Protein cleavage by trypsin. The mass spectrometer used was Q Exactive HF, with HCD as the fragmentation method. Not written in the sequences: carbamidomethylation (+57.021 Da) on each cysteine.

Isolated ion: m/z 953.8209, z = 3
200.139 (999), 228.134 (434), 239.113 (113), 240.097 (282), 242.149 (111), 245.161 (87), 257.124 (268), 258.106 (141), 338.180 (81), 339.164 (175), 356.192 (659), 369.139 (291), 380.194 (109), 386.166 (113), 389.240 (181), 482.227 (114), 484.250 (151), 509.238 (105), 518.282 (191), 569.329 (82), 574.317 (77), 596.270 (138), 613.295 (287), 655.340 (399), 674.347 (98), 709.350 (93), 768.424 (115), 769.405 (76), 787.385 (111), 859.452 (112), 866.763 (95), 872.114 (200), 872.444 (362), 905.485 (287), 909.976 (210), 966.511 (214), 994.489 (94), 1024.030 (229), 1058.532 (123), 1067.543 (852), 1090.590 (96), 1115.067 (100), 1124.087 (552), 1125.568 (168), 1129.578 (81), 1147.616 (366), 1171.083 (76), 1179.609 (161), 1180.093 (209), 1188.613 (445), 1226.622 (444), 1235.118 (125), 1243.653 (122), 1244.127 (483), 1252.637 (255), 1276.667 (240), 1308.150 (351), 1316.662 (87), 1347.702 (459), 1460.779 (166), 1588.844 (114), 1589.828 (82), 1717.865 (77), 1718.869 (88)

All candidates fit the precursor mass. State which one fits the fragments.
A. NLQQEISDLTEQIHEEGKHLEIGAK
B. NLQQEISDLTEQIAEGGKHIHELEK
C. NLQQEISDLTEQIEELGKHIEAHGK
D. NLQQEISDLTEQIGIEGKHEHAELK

NLQQEISDLTEQIAEGGKHIHELEK (B). How many b and y ions does each candidate match? 18 for A, 27 for B, 18 for C and 19 for D.

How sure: confident, 99%
What each peak is:
389.240 y3 +LEK
518.282 y4 +E
655.340 y5 +H
768.424 y6 +I
905.485 y7 +H
1090.590 y9 +GK
1147.616 y10 +G
574.317 y10²⁺
1276.667 y11 +E
1347.702 y12 +A
674.347 y12²⁺
1460.779 y13 +I
1588.844 y14 +Q
1717.865 y15 +E
859.452 y15²⁺
909.976 y16²⁺ +T
966.511 y17²⁺ +L
1024.030 y18²⁺ +D
1067.543 y19²⁺ +S
1124.087 y20²⁺ +I
1188.613 y21²⁺ +E
1252.637 y22²⁺ +Q
1316.662 y23²⁺ +Q
228.134 b2 +NL
356.192 b3 +Q
484.250 b4 +Q
613.295 b5 +E
1058.532 y19-H2O²⁺
1115.067 y20-H2O²⁺
1179.609 y21-H2O²⁺
1180.093 y21-NH3²⁺
1244.127 y22-NH3²⁺
1308.150 y23-NH3²⁺
338.180 b3-H2O
339.164 b3-NH3
596.270 b5-NH3
709.350 b6-NH3
200.139 a2
240.097 QE-H2O internal
242.149 LQ internal
257.124 QQ internal
258.106 QE internal
380.194 IHE internal
386.166 QQE internal
509.238 HELE internal
1718.869 y15 M+1